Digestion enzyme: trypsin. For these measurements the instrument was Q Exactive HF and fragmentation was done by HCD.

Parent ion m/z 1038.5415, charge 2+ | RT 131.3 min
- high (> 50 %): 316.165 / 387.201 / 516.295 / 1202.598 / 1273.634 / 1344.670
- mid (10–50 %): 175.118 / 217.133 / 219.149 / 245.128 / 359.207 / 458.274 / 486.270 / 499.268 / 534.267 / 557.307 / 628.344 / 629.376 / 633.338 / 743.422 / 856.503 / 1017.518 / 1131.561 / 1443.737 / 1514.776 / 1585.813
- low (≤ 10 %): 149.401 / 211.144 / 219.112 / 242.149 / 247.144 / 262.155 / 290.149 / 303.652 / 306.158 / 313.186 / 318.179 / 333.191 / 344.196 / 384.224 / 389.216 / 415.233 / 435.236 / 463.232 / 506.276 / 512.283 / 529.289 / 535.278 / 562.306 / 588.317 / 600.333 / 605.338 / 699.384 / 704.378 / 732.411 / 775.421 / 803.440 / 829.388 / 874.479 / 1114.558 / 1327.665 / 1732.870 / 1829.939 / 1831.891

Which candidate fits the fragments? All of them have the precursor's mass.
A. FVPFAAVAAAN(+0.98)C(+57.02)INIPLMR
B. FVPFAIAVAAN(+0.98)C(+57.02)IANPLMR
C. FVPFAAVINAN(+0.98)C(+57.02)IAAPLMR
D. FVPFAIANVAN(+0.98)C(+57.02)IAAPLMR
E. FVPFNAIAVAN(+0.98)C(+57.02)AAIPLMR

The answer is A. b and y ions with a match: 22 for A, 10 for B, 14 for C, 10 for D and 9 for E.

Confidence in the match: 0.90
Peaks accounted for: y1 175.118 | internal IP 211.144 | internal PF-CO 217.133 | internal FA 219.112 | a2 219.149 | internal AAV 242.149 | internal PF 245.128 | b2 247.144 | internal FAA 290.149 | y2 306.158 | internal AAVA 313.186 | internal PFA 316.165 | b3 344.196 | internal PFAA 387.201 | internal FAAV 389.216 | internal VPFA 415.233 | internal PFAAV 486.270 | y4-NH3 499.268 | y4 516.295 | internal PFAAVA 557.307 | b5 562.306 | y5 629.376 | b6 633.338 | b7 732.411 | y6 743.422 | b8 803.440 | y7 856.503 | b9 874.479 | y9 1131.561 | y10 1202.598 | y11 1273.634 | y12 1344.670 | y13 1443.737 | y14 1514.776 | y15 1585.813 | y16 1732.870 | y17 1829.939